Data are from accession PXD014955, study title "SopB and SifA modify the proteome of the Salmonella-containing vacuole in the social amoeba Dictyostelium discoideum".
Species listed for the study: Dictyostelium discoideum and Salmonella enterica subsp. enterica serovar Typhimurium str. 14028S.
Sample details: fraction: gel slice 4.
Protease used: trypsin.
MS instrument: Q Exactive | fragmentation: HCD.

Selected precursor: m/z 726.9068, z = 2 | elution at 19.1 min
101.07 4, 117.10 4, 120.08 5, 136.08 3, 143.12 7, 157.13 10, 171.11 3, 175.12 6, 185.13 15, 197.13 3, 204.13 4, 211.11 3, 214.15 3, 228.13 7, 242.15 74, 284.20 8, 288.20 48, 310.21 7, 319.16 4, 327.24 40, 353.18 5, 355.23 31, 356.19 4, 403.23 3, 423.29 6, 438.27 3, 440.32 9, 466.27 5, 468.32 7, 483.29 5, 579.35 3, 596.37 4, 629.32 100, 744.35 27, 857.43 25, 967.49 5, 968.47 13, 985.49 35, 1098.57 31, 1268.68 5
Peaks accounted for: 629.32 (y5), 242.15 (b3), 288.20 (y2), 327.24 (a4), 985.49 (y8), 355.23 (b4), 1098.57 (y9), 744.35 (y6), 857.43 (y7), 185.13 (b2), 968.47 (y8-17), 157.13 (a2), 440.32 (a5), 284.20 (internal-GLL), 468.32 (b5), 143.12 (internal-GL-28), 175.12 (y1), 1268.68 (y11), 967.49 (y8-18), 596.37 (b6), 101.07 (imm. Q), 214.15 (a3), 579.35 (b6-17), 403.23 (y3), 171.11 (internal-GL)
Leading candidate: LAGLLQIDPEDLR - firm
Mods: none
Calculated mass: 1451.7984 Da
Precursor error: +0.4 ppm
Backbone bonds with an ion: 10 of 12
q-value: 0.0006
Neutral mass: 1451.799 Da
Order taken from the database: L1-A2, P9-E10